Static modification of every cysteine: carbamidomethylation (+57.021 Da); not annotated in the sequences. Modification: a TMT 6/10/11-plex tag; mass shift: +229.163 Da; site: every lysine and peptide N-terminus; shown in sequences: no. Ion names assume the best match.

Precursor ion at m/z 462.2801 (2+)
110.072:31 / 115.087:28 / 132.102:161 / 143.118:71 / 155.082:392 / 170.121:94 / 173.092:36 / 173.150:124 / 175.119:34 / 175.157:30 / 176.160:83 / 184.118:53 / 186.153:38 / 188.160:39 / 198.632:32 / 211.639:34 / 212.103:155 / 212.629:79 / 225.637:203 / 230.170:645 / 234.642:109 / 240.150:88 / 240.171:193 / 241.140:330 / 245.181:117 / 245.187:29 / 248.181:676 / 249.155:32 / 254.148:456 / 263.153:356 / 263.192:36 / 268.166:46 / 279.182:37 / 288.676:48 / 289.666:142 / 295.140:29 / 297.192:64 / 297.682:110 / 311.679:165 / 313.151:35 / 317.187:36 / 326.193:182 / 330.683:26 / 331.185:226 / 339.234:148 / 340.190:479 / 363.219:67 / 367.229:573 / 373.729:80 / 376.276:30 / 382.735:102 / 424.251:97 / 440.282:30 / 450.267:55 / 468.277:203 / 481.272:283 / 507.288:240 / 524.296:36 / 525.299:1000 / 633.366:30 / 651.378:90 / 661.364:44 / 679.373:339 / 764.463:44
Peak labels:
y1 132.102
y2 245.187
b1 367.229
b2 468.277
b3 525.299
b4^2+ 311.679
b5 679.373
b5^2+ 340.190
b2-H2O 450.267
b3-H2O 507.288
b5-H2O 661.364
b5-H2O^2+ 331.185
a1 339.234
a2 440.282
a5 651.378
internal-GPG 212.103
internal-PGI 268.166
internal-TGPG 313.151
imm(H) 110.072
whole tag 230.170
Ranked matches:
* HTGPGIL: 98%
Modified residues: only the fixed ones
Calculated monoisotopic mass: 922.5439 Da
Share of listed intensity explained: 47%
Bond coverage: 6 of 6
Neutral mass: 922.546 Da
Stretches of unproven order: none

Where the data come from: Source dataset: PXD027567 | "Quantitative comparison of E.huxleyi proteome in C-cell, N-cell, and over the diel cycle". The sample analysed here came from Emiliania huxleyi. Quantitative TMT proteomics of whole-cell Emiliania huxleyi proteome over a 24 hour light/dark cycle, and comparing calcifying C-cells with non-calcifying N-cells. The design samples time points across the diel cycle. The digesting enzyme was trypsin. Precursors were fragmented using HCD; instrument: Q Exactive HF.